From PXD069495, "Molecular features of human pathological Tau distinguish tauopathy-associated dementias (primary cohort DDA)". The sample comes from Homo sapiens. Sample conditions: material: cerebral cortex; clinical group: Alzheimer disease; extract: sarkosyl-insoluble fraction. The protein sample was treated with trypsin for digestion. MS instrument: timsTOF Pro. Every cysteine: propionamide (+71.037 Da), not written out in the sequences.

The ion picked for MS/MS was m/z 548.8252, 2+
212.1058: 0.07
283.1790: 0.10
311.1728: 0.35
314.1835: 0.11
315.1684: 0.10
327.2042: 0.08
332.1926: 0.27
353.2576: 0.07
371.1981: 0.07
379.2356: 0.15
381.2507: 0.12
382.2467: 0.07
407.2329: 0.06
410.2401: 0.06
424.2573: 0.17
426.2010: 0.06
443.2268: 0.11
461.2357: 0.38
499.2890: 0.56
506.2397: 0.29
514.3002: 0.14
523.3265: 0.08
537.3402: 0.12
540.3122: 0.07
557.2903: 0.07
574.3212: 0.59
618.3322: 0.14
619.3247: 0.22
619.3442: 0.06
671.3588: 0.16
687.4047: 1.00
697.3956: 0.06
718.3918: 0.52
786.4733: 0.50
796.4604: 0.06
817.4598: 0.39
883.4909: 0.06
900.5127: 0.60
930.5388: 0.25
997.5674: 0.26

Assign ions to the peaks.
332.1926: y3 +QGK
461.2357: y4 +E
574.3212: y5 +L
687.4047: y6 +L
786.4733: y7 +V
900.5127: y8 +N
997.5674: y9 +P
499.2890: y9++
311.1728: b3 +VPN
410.2401: b4 +V
523.3265: b5 +L
314.1835: y3-H2O
315.1684: y3-NH3
443.2268: y4-H2O
557.2903: y5-NH3
883.4909: y8-NH3
283.1790: a3
382.2467: a4
540.3122: prec-NH3++
327.2042: int NVL
424.2573: int PNVL
537.3402: int PNVLL

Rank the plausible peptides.
VPNVLLEQGK 99%

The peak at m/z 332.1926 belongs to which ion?
At m/z 332.1926: y3, corresponding to the last 3 residues (QGK), charge 1+.

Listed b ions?
b3, b4 and b5.